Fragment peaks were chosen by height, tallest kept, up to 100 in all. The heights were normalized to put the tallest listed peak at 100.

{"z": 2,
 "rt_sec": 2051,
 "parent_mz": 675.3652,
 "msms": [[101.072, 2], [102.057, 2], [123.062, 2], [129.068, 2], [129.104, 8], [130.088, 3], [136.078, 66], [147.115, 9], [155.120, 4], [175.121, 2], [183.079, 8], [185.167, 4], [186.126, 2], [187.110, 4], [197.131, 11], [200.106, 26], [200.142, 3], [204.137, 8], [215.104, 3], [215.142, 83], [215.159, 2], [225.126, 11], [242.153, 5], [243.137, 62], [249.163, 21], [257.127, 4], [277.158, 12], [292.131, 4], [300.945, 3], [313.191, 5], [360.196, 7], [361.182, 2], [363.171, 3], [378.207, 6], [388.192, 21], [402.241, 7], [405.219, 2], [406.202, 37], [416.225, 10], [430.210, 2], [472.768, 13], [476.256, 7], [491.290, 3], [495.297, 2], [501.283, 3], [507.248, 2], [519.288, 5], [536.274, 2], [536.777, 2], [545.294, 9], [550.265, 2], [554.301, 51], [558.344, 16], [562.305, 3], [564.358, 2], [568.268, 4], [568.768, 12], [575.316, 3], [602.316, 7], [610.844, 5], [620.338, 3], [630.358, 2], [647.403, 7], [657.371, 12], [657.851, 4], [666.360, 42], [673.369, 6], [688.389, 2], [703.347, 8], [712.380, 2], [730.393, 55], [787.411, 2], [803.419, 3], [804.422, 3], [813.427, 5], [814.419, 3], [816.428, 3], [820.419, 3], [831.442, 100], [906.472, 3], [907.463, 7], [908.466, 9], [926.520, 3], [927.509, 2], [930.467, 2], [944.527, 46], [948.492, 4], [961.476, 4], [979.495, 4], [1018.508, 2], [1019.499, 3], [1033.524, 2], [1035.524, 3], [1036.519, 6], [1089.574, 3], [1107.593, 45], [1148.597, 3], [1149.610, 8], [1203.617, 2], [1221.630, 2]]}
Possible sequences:
1) EIYLTGDRPTGK [high]
PTMs: none
Elemental formula: C59H96N16O20
Monoisotopic mass: 1348.6987 Da
Error: +12.7 ppm
Intensity explained: 76%
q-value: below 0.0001
Matched peaks:
y1: 147.115
y2: 204.137
y4: 402.241
y5: 558.344
y6: 673.369
y7: 730.393
y8: 831.442
y8++: 416.225
y9: 944.527
y9++: 472.768
y10: 1107.593
y10++: 554.301
y11++: 610.844
b2: 243.137
b3: 406.202
b4: 519.288
b5: 620.338
b8: 948.492
b11: 1203.617
b11++: 602.316
y1-H2O: 129.104
y1-NH3: 130.088
y2-H2O: 186.126
y2-NH3: 187.110
y7-H2O: 712.380
y8-H2O: 813.427
y8-NH3: 814.419
y9-H2O: 926.520
y9-NH3: 927.509
y10-H2O: 1089.574
y10-H2O++: 545.294
b2-H2O: 225.126
b3-H2O: 388.192
b4-H2O: 501.283
a1: 102.057
a2: 215.142
a3: 378.207
a4: 491.290
precursor-H2O++: 666.360
int(IY-CO): 249.163
int(IY): 277.158
int(TGDR): 430.210
immonium Y: 136.078

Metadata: Conditions of this sample: material: bacterial cells; medium: meat simulation medium; time: exponential growth phase. The peptides result from digestion with trypsin. MS2 spectra: HCD, acquired on Q Exactive HF-X.